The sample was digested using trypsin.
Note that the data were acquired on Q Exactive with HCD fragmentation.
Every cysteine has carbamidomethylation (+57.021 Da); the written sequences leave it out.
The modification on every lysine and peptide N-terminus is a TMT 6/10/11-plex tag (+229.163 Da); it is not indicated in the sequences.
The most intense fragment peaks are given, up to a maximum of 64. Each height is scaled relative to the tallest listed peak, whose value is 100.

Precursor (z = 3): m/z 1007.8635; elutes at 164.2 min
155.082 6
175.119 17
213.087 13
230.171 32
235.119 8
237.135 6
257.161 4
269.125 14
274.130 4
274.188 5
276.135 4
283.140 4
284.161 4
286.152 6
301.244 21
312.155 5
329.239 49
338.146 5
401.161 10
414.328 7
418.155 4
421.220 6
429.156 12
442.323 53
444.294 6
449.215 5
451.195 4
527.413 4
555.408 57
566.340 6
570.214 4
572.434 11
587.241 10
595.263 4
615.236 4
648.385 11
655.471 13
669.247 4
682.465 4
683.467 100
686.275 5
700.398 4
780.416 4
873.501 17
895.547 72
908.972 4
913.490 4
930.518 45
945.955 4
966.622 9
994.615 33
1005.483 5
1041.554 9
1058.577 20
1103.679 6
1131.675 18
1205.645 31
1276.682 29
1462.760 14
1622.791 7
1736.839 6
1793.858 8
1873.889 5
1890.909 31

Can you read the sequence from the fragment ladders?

Since the precursor at m/z 1007.8635 has charge 3+, its neutral mass is 3020.569 Da.

y series read C-terminus first; origin at water plus a proton (19.018):
y1 175.119: +156.101 = R
y2 274.188: +99.069 = V
y4 444.294: +170.106 = a gap that could be A + V, or G + L/I
y6 648.385: +204.091 = a gap that could be F + G
y8 873.501: +225.116 = a gap that could be P + Q
y9 930.518: +57.017 = G
y10 1058.577: +128.059 = Q
y11 1205.645: +147.068 = F
y12 1276.682: +71.037 = A
y13 1462.760: +186.078 = W
y14 1622.791: +160.031 = C(+57.02)
y15 1736.839: +114.048 = N
y16 1793.858: +57.019 = G
y17 1890.909: +97.051 = P
What remains between the final y ion and the whole peptide (MH+)? 1130.67 = an unresolved gap

b ladder from the N-terminus, baseline proton = 1.007:
b1 329.239: +328.232 = V with the terminal +229.16
b2 442.323: +113.084 = L/I
b3 555.408: +113.085 = L/I
b4 683.467: +128.059 = Q
b6 895.547: +212.080 = a gap that could be D + P
b7 994.615: +99.068 = V
b8 1131.675: +137.060 = H

Putting the steps together: VLLQ[gap 212.080]VHPGNCWAFQG[gap 225.116][gap 204.091][gap 170.106]VR. This is not a full sequence. Leu and Ile weigh the same, so both are written L.

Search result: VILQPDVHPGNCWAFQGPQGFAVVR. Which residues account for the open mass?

212.080 Da is PD, whose residues add up to 212.080.
225.116 Da is PQ, whose residues add up to 225.111.
204.091 Da is GF, whose residues add up to 204.090.
170.106 Da is AV, whose residues add up to 170.106.
Total: 3020.565 Da calculated, 3020.569 Da from the precursor.

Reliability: near certain
Marked peaks: 155.082 -> internal-PG, 175.119 -> y(1), 213.087 -> internal-PD, 230.171 -> intact tag, 235.119 -> internal-HP, 237.135 -> internal-VH, 257.161 -> y(2)-NH3, 269.125 -> internal-PGN, 274.188 -> y(2), 276.135 -> internal-FQ, 283.140 -> internal-QGP, 301.244 -> a(1), 312.155 -> internal-PDV, 329.239 -> b(1), 414.328 -> a(2), 418.155 -> internal-CWA, 429.156 -> internal-PGNC, 442.323 -> b(2), 444.294 -> y(4), 449.215 -> internal-PDVH, 527.413 -> a(3), 555.408 -> b(3), 566.340 -> b(8)++, 615.236 -> internal-PGNCW, 648.385 -> y(6), 655.471 -> a(4), 683.467 -> b(4), 686.275 -> internal-PGNCWA, 700.398 -> b(11)++, 780.416 -> b(12)++, 873.501 -> y(8), 895.547 -> b(6), 908.972 -> b(14)++, 913.490 -> y(9)-NH3, 930.518 -> y(9), 945.955 -> y(17)++, 966.622 -> a(7), 994.615 -> b(7), 1041.554 -> y(10)-NH3, 1058.577 -> y(10), 1103.679 -> a(8), 1131.675 -> b(8), 1205.645 -> y(11), 1276.682 -> y(12), 1462.760 -> y(13), 1622.791 -> y(14), 1736.839 -> y(15), 1793.858 -> y(16), 1873.889 -> y(17)-NH3, 1890.909 -> y(17)